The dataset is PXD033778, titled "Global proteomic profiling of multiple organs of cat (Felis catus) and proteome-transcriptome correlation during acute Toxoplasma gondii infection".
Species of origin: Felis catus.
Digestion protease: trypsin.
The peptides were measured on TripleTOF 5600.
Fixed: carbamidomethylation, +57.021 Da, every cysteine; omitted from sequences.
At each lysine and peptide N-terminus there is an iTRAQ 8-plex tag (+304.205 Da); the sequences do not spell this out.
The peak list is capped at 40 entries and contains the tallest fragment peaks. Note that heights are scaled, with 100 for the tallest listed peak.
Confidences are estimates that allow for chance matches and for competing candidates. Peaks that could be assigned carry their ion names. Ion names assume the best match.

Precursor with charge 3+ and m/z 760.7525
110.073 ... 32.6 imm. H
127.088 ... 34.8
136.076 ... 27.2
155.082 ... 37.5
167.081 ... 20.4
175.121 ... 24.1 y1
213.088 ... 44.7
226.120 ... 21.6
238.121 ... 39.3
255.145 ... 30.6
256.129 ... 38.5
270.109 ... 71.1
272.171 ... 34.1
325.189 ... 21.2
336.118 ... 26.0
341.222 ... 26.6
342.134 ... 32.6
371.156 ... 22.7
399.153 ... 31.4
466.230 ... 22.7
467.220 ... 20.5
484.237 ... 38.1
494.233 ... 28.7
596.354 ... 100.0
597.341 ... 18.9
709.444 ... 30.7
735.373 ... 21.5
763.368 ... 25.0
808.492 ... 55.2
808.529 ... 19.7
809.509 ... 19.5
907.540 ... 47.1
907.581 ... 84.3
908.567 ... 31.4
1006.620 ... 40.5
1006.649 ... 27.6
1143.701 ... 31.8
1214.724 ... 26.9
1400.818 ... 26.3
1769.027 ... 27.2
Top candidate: HVLLQEEVAELQGQVQR
ID confidence: 60%
Competing matches: FQMEAAGPRRSLTVSGLR (prob. 15%)
The fragments do not clearly separate these candidates.
Measured neutral mass: 2279.236 Da